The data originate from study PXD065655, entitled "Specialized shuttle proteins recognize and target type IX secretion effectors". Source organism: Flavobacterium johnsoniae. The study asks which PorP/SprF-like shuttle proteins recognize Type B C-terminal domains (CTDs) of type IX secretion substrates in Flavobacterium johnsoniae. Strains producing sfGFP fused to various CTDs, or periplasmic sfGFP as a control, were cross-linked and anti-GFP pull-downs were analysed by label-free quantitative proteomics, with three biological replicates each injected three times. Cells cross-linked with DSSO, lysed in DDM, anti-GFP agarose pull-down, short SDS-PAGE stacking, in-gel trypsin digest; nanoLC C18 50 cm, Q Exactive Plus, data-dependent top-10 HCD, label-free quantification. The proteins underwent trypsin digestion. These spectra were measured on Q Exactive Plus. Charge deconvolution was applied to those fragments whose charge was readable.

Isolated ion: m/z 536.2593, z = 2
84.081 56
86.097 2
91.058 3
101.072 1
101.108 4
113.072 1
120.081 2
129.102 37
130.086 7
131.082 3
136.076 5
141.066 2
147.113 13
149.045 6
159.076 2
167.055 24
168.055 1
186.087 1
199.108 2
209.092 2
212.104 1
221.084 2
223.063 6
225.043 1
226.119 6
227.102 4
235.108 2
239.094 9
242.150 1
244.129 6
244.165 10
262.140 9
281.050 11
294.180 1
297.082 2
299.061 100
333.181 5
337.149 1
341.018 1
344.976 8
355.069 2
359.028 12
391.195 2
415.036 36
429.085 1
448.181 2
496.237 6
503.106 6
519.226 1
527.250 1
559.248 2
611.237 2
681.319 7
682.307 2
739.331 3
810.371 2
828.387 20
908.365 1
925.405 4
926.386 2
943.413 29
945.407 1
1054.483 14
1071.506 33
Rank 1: KDFGQYADK (very high, 99%)
Modifications: none
Chemical formula: C48H70N12O16
Intensity explained: 49%
Bonds covered: 7 of 8
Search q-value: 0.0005
Observed mass: 1070.504 Da
Order not fixed by the main ion series: G4-Q5
Marked peaks: 84.081: immonium K-NH3, 129.102: y1-H2O, 1071.506: parent, 943.413: y8, 828.387: y7, 147.113: y1, 262.140: y2, 681.319: y6, 130.086: y1-NH3, 496.237: y4, 226.119: b2-H2O, 244.129: b2, 333.181: y3, 136.076: immonium Y, 925.405: b8, 101.108: a1, 227.102: b2-NH3, 739.331: b6, 120.081: immonium F, 926.386: y8-NH3, 559.248: b5-NH3, 810.371: b7, 391.195: b3, 448.181: int DFGQ, 527.250: parent-H2O++, 101.072: immonium Q, 908.365: b8-NH3